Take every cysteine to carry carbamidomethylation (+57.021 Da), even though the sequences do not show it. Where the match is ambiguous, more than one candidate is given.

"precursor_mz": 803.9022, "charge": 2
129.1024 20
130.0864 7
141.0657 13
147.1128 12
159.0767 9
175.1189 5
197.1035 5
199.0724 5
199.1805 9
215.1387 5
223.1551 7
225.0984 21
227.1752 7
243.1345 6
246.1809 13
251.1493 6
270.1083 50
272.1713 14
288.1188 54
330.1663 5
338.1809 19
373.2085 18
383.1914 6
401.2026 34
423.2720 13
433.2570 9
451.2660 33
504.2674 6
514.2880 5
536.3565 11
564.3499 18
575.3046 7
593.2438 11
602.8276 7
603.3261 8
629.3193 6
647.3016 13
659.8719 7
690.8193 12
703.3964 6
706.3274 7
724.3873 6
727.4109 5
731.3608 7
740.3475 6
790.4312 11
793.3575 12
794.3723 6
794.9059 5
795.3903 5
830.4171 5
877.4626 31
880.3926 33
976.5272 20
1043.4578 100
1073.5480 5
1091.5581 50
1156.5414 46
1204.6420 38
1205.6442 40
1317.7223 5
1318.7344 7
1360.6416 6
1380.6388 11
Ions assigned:
  175.1189 y(1) +R
  593.2438 y(5)
  706.3274 y(6) +L
  793.3575 y(7) +S
  880.3926 y(8) +S
  1043.4578 y(9) +Y
  1156.5414 y(10) +I
  647.3016 y(11)++ +H
  1380.6388 y(12) +S
  690.8193 y(12)++
  227.1752 b(2) +IL
  451.2660 b(4) +SH
  564.3499 b(5) +I
  727.4109 b(6) +Y
  433.2570 b(4)-H2O
  199.1805 a(2)
  423.2720 a(4)
  536.3565 a(5)
  795.3903 prec-NH3++
  338.1809 internal LSH
Rank 1: ILSHIYSSLGCNSR
Match confidence: secure, 99%
Next best: none close
Modified residues: only the fixed ones
Molecular formula: C68H111N21O22S
Intensity explained: 39%
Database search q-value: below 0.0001
Organism: Mus musculus
Precursor neutral mass: 1605.790 Da
Order not fixed by the main ion series: G10-S13
Further peaks fit a co-eluting peptide: ASEIIDVSSKAEEVK/2 at m/z 802.92, with y(1) 147.1128, b(2) 159.0767, y(2) 246.1809, b(3) 288.1188, b(4) 401.2026, y(4) 504.2674, b(5) 514.2880, y(5) 575.3046, y(6) 703.3964, y(7) 790.4312, y(8) 877.4626, y(9) 976.5272, y(10) 1091.5581, y(11) 1204.6420, y(12) 1317.7223

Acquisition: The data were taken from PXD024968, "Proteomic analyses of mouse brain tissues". Species sampled: Mus musculus. The protease used was trypsin. The instrument was Q Exactive HF, and the fragmentation method was HCD.